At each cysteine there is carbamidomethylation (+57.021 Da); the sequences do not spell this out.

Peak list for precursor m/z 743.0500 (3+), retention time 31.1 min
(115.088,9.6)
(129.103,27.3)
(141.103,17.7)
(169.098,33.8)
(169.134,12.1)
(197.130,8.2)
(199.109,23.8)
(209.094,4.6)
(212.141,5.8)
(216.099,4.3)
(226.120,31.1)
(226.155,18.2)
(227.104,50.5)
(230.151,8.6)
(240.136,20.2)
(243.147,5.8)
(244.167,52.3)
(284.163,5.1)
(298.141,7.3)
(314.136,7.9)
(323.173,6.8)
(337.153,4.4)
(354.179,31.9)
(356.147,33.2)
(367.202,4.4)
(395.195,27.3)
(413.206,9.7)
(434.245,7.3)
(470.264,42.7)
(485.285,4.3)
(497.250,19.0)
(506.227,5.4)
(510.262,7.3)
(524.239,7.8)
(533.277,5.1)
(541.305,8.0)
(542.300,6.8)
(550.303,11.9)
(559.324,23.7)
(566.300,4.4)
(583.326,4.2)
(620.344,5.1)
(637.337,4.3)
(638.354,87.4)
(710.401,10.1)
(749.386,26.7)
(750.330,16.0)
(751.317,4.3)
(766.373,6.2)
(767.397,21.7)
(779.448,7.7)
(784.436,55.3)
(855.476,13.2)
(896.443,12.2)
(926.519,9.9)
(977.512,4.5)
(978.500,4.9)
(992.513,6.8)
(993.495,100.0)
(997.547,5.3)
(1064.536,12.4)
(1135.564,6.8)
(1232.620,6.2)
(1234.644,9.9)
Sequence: TKPQQPVSEPAAPEQ(deam)PAPEPK
Match probability: 0.99
Elemental formula: C98H155N25O34
Calculated mass: 2226.1168 Da
Precursor mass error: +5.1 ppm
Cleavages seen: 13 of 20
Source protein: Rabphilin-3A (RPH3A, Q9Y2J0)
Residues: 175-195
Taxon: Homo sapiens
Observed mass: 2226.128 Da
Peak annotations:
m/z 129.103: y1-H2O
m/z 141.103: internal-PA-CO
m/z 169.098: internal-PA
m/z 169.134: internal-PV-CO
m/z 197.130: internal-PV
m/z 199.109: internal-EP-CO
m/z 209.094: internal-EP-H2O
m/z 212.141: b2-H2O
m/z 226.120: internal-PQ
m/z 226.155: y2-H2O
m/z 227.104: internal-EP
m/z 230.151: b2
m/z 240.136: internal-PAA
m/z 244.167: y2
m/z 284.163: internal-PVS
m/z 298.141: internal-EPA
m/z 314.136: internal-SEP
m/z 354.179: internal-PQQ
m/z 356.147: internal-PEQ(deam)
m/z 395.195: internal-Q(deam)PAP
m/z 413.206: internal-PVSE
m/z 470.264: y4
m/z 497.250: y9 2+
m/z 510.262: internal-PVSEP
m/z 524.239: internal-PEQ(deam)PA
m/z 541.305: y5
m/z 550.303: internal-PQQPV
m/z 566.300: b5-NH3
m/z 583.326: b5
m/z 620.344: y6-H2O
m/z 637.337: internal-PQQPVS
m/z 638.354: y6
m/z 749.386: y7-H2O
m/z 767.397: y7
m/z 779.448: b7
m/z 896.443: y8
m/z 977.512: b9-H2O
m/z 978.500: b9-NH3
m/z 993.495: y9
m/z 1064.536: y10
m/z 1135.564: y11
m/z 1232.620: y12
m/z 1234.644: b12

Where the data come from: Biological source: Homo sapiens. Digest: trypsin. Fragmentation used: HCD.